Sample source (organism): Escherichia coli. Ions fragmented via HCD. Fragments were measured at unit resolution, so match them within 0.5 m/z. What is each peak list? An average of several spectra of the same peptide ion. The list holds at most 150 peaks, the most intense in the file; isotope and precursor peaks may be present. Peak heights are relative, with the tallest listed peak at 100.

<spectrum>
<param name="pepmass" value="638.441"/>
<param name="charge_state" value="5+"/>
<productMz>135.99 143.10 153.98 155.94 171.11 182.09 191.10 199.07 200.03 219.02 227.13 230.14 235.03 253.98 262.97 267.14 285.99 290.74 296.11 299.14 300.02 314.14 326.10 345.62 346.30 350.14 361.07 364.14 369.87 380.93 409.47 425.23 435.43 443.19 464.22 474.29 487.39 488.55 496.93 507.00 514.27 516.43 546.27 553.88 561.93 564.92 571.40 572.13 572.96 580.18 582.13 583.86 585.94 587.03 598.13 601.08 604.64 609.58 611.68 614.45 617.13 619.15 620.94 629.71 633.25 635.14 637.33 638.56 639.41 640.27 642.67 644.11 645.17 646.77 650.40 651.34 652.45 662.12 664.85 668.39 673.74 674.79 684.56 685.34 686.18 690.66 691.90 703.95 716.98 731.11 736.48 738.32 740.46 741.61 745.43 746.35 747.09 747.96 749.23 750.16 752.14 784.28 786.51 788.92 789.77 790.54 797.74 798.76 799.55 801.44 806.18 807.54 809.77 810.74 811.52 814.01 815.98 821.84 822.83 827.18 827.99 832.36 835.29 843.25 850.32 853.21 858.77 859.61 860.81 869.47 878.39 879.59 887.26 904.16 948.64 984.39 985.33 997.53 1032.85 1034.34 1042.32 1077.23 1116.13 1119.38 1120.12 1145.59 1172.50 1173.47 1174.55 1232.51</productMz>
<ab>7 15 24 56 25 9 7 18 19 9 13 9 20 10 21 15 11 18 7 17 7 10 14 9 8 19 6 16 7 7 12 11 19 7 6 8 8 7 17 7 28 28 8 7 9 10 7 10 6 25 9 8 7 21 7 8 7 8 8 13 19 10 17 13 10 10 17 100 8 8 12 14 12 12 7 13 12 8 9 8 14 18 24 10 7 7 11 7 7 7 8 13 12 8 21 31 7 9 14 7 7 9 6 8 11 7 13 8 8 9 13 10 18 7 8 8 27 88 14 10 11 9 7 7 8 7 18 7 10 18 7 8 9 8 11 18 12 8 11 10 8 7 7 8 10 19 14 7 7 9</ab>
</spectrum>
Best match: SM(+15.99)DM(+15.99)TQPEGEHSAHEGMEGMDMSHAESAH, 65%; else SM(+15.99)DMTQPEGEHSAHEGM(+15.99)EGMDMSHAESAH, 25%
Positional isomers that this scan does not fully resolve.
Organism: Escherichia coli
Assigned peaks for the first candidate: 155.94 y1, 227.13 y2, 235.03 b2, 296.11 y3-H2O, 314.14 y3, 350.14 b3, 425.23 y4-H2O, 443.19 y4, 514.27 y5, 598.13 b5, 633.25 y6-H2O, 651.34 y6, 716.98 y13 2+, 738.32 y7, 745.43 y14 2+, 746.35 y21 3+, 809.77 y15 2+, 815.98 y23-H2O 3+, 821.84 y23 3+, 850.32 b15 2+, 869.47 y8, 878.39 y16 2+, 984.39 y9, 985.33 y9 isotope, 1172.50 y11, 1173.47 y11 isotope, 1174.55 y22-H2O 2+